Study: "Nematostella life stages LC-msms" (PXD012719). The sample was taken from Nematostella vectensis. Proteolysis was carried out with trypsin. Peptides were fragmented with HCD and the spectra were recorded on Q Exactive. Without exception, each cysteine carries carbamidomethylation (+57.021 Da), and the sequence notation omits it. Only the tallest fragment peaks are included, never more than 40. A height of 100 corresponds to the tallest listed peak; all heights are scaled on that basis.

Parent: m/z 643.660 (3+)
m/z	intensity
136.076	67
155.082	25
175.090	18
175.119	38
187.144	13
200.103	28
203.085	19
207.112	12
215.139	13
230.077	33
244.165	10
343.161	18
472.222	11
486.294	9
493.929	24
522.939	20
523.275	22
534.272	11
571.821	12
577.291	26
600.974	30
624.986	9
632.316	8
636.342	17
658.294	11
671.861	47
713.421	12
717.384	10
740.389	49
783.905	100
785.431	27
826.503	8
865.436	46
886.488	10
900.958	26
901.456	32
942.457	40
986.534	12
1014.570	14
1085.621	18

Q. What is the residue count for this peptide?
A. It contains 17 residues.

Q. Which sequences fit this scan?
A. GAAYSHAERPLLEMIDR (confident)

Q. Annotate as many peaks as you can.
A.
136.076	imm Y
175.119	y1
200.103	b3
472.222	b9^2+
534.272	y4
571.821	y9^2+
577.291	b11^2+
600.974	y15^3+
636.342	y10^2+
658.294	b7
671.861	y11^2+
740.389	y12^2+
783.905	y13^2+
865.436	y14^2+
900.958	y15^2+
901.456	y15^2+ 13C
986.534	y8